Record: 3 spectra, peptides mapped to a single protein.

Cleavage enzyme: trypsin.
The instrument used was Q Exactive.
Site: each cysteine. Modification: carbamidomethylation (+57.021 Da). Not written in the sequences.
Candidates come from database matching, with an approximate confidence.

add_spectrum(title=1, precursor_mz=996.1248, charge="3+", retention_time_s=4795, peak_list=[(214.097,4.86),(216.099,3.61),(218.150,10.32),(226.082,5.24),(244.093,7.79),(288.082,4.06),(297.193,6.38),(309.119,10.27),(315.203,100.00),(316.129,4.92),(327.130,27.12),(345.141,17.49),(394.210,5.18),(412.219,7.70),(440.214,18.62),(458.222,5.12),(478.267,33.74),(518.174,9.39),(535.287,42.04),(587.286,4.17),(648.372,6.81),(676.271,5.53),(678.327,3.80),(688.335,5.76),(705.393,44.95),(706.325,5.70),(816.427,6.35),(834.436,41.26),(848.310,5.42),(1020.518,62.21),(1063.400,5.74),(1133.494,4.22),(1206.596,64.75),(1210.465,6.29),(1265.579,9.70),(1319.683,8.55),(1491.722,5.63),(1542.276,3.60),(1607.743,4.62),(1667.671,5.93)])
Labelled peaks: 218.150 is y2, 315.203 is y3, 478.267 is y4, 535.287 is y5, 648.372 is y6, 705.393 is y7, 834.436 is y8, 1020.518 is y9, 1206.596 is y10, 1319.683 is y11, 1491.722 is y13, 244.093 is b2, 345.141 is b3, 458.222 is b4, 297.193 is y3-H2O, 816.427 is y8-H2O, 226.082 is b2-H2O, 327.130 is b3-H2O, 440.214 is b4-H2O, 587.286 is b5-H2O, 688.335 is b6-H2O, 1133.494 is b10-NH3, 216.099 is a2, 288.082 is internal DGD, 316.129 is internal WE
Top candidate: ENTIFTNCGLTEDGDIWWEGIGYPAK [99%]

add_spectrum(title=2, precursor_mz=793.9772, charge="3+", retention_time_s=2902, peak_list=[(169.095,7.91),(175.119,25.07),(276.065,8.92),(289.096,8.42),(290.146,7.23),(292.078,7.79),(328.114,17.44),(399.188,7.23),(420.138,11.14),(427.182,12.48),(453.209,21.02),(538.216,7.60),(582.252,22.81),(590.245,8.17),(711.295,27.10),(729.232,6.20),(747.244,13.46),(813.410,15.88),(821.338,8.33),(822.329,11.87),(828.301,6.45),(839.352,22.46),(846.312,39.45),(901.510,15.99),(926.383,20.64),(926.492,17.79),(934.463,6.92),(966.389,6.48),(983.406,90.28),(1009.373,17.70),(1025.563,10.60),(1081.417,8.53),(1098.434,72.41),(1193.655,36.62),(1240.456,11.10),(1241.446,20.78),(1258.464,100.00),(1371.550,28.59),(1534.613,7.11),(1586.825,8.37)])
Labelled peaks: 175.119 is y1, 290.146 is y2, 453.209 is y3, 582.252 is y4, 711.295 is y5, 839.352 is y6, 926.383 is y7, 983.406 is y8, 1098.434 is y9, 1258.464 is y10, 1371.550 is y11, 1534.613 is y12, 292.078 is b2, 420.138 is b3, 747.244 is b6, 846.312 is b7, 1009.373 is b8, 821.338 is y6-H2O, 822.329 is y6-NH3, 966.389 is y8-NH3, 1081.417 is y9-NH3, 1240.456 is y10-H2O, 1241.446 is y10-NH3, 729.232 is b6-H2O, 828.301 is b7-H2O, 276.065 is internal CD, 289.096 is internal CQ, 328.114 is internal PDD, 427.182 is internal PDDV, 590.245 is internal PDDVY
Top candidate: MCQPDDVYLCDGSQEEYDR [99%]

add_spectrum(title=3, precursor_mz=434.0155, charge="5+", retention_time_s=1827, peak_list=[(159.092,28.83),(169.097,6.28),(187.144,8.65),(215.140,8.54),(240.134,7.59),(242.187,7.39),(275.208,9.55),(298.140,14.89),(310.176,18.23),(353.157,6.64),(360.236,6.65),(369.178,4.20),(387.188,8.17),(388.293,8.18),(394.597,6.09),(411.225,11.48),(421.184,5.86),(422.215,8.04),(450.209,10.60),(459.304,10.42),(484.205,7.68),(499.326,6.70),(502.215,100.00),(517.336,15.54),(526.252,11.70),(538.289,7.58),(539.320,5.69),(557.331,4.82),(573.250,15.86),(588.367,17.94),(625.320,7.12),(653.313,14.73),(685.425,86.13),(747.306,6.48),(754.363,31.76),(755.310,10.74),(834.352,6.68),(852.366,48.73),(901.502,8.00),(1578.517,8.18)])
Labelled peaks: 275.208 is y2, 388.293 is y3, 517.336 is y4, 588.367 is y5, 685.425 is y6, 901.502 is y8, 387.188 is b3, 502.215 is b4, 573.250 is b5, 499.326 is y4-H2O, 240.134 is b2-H2O, 369.178 is b3-H2O, 484.205 is b4-H2O, 169.097 is internal PA, 242.187 is internal LK, 298.140 is internal PAE, 353.157 is internal TNH, 411.225 is internal PAEL, 450.209 is internal PTNH, 539.320 is internal PAELK, 159.092 is immonium W
Top candidate: KEEDAGPTNHWTDPAELKK [99%]

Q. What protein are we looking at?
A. Phosphoenolpyruvate carboxykinase [GTP] (pckG, A0A0B7H049, Treponema phagedenis).

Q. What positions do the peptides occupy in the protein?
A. MCQPDDVYLCDGSQEEYDR (21-39), KEEDAGPTNHWTDPAELKK (82-100), ENTIFTNCGLTEDGDIWWEGIGYPAK (331-356).

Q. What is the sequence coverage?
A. Coverage: 64 of 615 residues, 10%.